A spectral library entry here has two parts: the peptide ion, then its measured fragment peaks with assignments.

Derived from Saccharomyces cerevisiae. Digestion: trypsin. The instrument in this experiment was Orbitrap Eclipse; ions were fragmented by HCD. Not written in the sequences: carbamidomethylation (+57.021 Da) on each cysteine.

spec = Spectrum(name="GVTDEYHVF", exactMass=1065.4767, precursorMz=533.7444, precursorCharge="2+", peak_mz=np.array([157.096, 166.085, 171.076, 181.096, 187.107, 189.086, 199.071, 201.123, 215.101, 217.081, 217.133, 233.128, 237.134, 245.127, 258.144, 261.124, 270.167, 295.176, 301.128, 330.129, 343.702, 378.668, 379.208, 380.144, 392.666, 400.198, 402.212, 411.675, 425.236, 430.171, 455.702, 460.200, 492.292, 511.230, 521.324, 524.745, 525.237, 529.238, 539.326, 545.197, 565.275, 589.345, 616.274, 618.251, 623.302, 628.234, 644.265, 646.246, 669.371, 676.310, 686.397, 694.319, 717.319, 745.313, 776.464, 784.326, 787.418, 809.345, 822.344, 849.460, 851.424, 855.447, 887.493, 910.392]), int=np.array([139, 67, 68, 43, 198, 249, 30, 47, 45, 485, 91, 84, 76, 33, 55, 60, 60, 158, 72, 82, 870, 69, 40, 70, 85, 51, 167, 41, 35, 106, 44, 112, 63, 36, 47, 58, 31, 67, 32, 137, 118, 789, 30, 130, 103, 35, 107, 298, 46, 36, 999, 181, 54, 305, 80, 55, 91, 193, 187, 271, 108, 33, 43, 425]), assignment=["b2", "y1", "", "", "", "", "", "", "", "", "", "", "", "", "b3", "", "", "", "", "", "", "", "", "", "b7-H2O 2+", "", "y3", "", "", "", "y7 2+", "", "", "", "", "", "", "", "", "", "y4", "", "", "", "", "", "", "", "", "y5-H2O", "", "y5", "", "", "", "b7-H2O", "", "y6", "", "", "", "", "", "y7"])
Match probability: 0.99